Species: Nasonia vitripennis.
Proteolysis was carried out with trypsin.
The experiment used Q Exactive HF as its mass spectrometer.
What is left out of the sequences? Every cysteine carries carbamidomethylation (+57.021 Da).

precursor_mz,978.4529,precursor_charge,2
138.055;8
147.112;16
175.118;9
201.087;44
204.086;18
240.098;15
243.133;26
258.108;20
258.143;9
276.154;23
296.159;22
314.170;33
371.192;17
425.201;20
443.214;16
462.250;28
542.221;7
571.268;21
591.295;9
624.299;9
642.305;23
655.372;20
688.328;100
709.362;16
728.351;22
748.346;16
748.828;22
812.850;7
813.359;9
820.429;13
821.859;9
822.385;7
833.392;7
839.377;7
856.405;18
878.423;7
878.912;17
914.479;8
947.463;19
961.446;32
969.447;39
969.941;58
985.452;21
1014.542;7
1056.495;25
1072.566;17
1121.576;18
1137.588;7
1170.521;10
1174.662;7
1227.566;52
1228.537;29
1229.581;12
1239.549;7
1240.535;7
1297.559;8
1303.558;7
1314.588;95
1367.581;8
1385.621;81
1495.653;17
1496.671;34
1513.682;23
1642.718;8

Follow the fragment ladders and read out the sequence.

For precursor m/z 978.4529 and charge 2+: neutral mass 1954.891 Da.

y series, reading in from the C-terminus, initial value water plus a proton (19.018):
y1 147.112: +128.094 = K
y2 276.154: +129.042 = E
y ion 462.250: +186.096 = possibly W, or S + V (order not shown)
y ion 591.295: +129.045 = E
y ion 728.351: +137.056 = H
y ion 856.405: +128.054 = Q
y ion 985.452: +129.047 = E
y ion 1056.495: +71.043 = A
y ion 1170.521: +114.026 = N
y ion 1314.588: +144.067 = possibly G + S (order not shown)
y ion 1385.621: +71.033 = A
y ion 1513.682: +128.061 = Q
y ion 1642.718: +129.036 = E
From the final y ion to the whole peptide (MH+): 313.18 = a stretch of undetermined residues

b ladder as read from the N-terminus, with a proton (1.007) as the base:
b2 201.087: +200.080 = possibly A + E (order not shown)
b3 314.170: +113.083 = L/I
b4 443.214: +129.044 = E
b5 571.268: +128.054 = Q
b6 642.305: +71.037 = A
b ion 1228.537: +586.232 = a stretch of undetermined residues

From these steps alone: <200.080>LEQA<144.067>NAEQHE<186.096>EK. Each L may be isoleucine.

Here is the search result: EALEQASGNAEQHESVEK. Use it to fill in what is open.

200.080 = EA (calculated 200.080)
144.067 = SG (calculated 144.053)
186.096 = SV (calculated 186.100)
Calculated mass 1954.887 Da; observed 1954.891 Da.

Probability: 99%
Ion assignments: 147.112 = y1+ | 276.154 = y2+ | 462.250 = y4+ | 591.295 = y5+ | 728.351 = y6+ | 856.405 = y7+ | 985.452 = y8+ | 1056.495 = y9+ | 1170.521 = y10+ | 1227.566 = y11+ | 1314.588 = y12+ | 1385.621 = y13+ | 1513.682 = y14+ | 1642.718 = y15+ | 821.859 = y15++ | 201.087 = b2+ | 314.170 = b3+ | 443.214 = b4+ | 571.268 = b5+ | 642.305 = b6+ | 1228.537 = b12+ | 258.143 = y2-H2O+ | 839.377 = y7-NH3+ | 1297.559 = y12-NH3+ | 1495.653 = y14-H2O+ | 1496.671 = y14-NH3+ | 748.346 = y14-H2O++ | 748.828 = y14-NH3++ | 812.850 = y15-H2O++ | 813.359 = y15-NH3++ | 296.159 = b3-H2O+ | 425.201 = b4-H2O+ | 624.299 = b6-H2O+ | 969.447 = p-H2O++ | 969.941 = p-NH3++ | 240.098 = internal EQ-H2O | 243.133 = internal LE | 258.108 = internal EQ | 371.192 = internal LEQ